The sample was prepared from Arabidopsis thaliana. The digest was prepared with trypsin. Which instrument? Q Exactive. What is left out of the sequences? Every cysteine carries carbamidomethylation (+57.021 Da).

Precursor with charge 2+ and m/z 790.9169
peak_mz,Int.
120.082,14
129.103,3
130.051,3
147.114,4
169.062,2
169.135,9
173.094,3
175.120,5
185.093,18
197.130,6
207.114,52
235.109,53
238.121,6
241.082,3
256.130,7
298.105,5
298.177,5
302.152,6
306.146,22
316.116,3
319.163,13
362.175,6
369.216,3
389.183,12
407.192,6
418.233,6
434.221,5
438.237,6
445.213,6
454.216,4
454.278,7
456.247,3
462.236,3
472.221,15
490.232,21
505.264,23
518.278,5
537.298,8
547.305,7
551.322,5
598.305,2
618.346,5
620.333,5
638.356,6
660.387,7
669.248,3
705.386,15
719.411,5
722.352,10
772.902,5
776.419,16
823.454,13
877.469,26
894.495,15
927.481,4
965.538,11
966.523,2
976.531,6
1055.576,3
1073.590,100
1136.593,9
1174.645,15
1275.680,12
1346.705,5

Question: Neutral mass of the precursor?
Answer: From (m/z − 1.00728) × 2 we get 1579.819 Da.

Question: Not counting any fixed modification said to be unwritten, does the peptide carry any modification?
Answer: None to report.

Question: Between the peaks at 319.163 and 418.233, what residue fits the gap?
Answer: A gap of 99.070 fits valine (V), residue mass 99.068.

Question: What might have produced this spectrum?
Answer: SFATTPVTASISVGDK
ID confidence: firm, 99%

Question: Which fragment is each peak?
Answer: 120.082 -> imm F, 129.103 -> y1-H2O, 147.114 -> y1, 169.135 -> int(PV-CO), 173.094 -> int(AT), 197.130 -> int(PV), 207.114 -> a2, 235.109 -> b2, 298.177 -> int(TPV), 306.146 -> b3, 319.163 -> y3, 369.216 -> int(PVTA), 389.183 -> b4-H2O, 407.192 -> b4, 418.233 -> y4, 456.247 -> int(PVTAS), 490.232 -> b5-H2O, 505.264 -> y5, 537.298 -> y11(2+), 618.346 -> y6, 638.356 -> y13(2+), 705.386 -> y7, 776.419 -> y8, 877.469 -> y9, 976.531 -> y10, 1055.576 -> y11-H2O, 1073.590 -> y11, 1174.645 -> y12, 1275.680 -> y13, 1346.705 -> y14

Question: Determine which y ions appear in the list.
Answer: y1, y3, y4, y5, y6, y7, y8, y9, y10, y11, y12, y13 and y14.

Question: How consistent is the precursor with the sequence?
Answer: Calc. m/z 790.9120, error +6.3 ppm.